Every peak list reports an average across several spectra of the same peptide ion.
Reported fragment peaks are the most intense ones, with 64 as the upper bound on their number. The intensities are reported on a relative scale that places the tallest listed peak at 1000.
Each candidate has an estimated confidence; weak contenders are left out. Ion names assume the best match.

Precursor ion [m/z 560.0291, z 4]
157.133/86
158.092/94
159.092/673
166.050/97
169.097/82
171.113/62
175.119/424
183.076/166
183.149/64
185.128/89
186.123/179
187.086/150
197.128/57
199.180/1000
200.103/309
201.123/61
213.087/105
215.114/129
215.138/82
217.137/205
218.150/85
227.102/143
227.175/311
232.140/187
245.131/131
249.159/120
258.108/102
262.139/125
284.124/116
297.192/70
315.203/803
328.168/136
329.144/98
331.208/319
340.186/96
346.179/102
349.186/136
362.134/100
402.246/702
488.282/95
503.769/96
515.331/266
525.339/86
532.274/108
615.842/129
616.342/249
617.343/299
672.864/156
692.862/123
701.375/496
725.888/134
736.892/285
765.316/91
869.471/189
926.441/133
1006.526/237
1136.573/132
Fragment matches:
mz,ion
175.119,y1 +R
232.140,y2 +G
331.208,y3 +V
402.246,y4 +A
515.331,y5 +L
615.842,y11²⁺
672.864,y12²⁺ +N
701.375,y13²⁺ +G
736.892,y14²⁺ +A
200.103,b2 +AQ
329.144,b3 +E
765.316,b6 +SYW
158.092,y1-NH3
215.114,y2-NH3
869.471,y8-NH3
692.862,y13-NH3²⁺
183.076,b2-NH3
157.133,LA-CO internal
171.113,AV internal
185.128,LA internal
199.180,LL-CO internal
227.175,LL internal
258.108,QE internal
159.092,imm. W
Candidates:
* AQESYWAGNSTREELLAVGR: 99%
Formula: C96H149N29O33 | Calculated mass: 2236.0873 Da | Cleavages seen: 11 of 19 | Species: Escherichia coli | Residues whose order the peaks leave open: A1-Q2, S4-W6, S10-L15

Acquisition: Taxonomy: Escherichia coli. Ion dissociation was performed by HCD.